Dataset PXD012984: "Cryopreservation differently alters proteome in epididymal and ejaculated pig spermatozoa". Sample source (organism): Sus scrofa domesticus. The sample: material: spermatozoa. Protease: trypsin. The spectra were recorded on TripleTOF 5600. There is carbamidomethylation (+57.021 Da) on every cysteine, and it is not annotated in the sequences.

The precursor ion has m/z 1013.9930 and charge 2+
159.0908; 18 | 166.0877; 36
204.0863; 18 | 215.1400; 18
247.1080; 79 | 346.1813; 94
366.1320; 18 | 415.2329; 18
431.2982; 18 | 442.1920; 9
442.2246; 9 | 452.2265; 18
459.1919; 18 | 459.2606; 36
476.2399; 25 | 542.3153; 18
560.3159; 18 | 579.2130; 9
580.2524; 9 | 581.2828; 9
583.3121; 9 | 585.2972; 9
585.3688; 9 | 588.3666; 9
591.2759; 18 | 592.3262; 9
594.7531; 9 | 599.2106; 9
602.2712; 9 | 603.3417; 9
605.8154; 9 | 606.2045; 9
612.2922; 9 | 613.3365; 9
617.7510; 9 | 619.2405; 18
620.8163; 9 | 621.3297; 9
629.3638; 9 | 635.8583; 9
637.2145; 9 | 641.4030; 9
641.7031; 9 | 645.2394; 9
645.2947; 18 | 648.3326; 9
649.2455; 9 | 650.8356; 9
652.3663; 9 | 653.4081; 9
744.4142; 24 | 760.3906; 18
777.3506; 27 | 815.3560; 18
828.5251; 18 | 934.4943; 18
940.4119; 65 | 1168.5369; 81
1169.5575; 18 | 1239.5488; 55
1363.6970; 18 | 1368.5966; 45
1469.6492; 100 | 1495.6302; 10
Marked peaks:
- 1469.65: y12
- 346.18: b3
- 1168.54: y9
- 247.11: b2
- 940.41: y7
- 1239.55: y10
- 1368.60: y11
- 459.26: b4
- 777.35: y6
- 476.24: y4
- 159.09: W immonium
- 591.28: y5
Peptide matches:
- VM(ox)VIVTEALDYWDEATR - 0.99
Matched intensity: 49%
Cleavages seen: 11 of 16
Measured neutral mass: 2025.971 Da